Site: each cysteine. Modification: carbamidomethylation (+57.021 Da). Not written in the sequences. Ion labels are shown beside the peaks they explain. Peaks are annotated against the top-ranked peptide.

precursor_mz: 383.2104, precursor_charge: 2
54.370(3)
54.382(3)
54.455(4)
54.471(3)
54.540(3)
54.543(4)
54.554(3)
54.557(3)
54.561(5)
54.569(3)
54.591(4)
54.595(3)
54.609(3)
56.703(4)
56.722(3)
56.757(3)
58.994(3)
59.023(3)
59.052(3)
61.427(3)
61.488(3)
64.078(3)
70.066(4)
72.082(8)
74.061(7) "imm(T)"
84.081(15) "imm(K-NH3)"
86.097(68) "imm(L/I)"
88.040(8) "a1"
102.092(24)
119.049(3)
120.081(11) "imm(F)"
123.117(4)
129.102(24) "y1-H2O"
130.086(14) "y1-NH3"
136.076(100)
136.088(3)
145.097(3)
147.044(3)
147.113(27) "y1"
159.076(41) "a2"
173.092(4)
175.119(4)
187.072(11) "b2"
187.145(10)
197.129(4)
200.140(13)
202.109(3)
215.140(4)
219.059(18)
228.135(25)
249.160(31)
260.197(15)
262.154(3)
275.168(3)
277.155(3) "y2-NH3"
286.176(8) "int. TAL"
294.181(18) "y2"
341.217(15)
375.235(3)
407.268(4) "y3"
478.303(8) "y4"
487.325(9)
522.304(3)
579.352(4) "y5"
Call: DATALFK
Confidence: 99%
Molecular formula: C35H56N8O11
Calculated mass: 764.4069 Da
Precursor error: -0.8 ppm
Cleavages seen: 5 of 6
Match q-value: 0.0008

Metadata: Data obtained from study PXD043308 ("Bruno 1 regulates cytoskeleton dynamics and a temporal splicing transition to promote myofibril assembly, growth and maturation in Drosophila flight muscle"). Material from Drosophila melanogaster was analysed. Peptides were produced with trypsin as the protease. The measurements used Q Exactive HF as the mass spectrometer and HCD for fragmentation.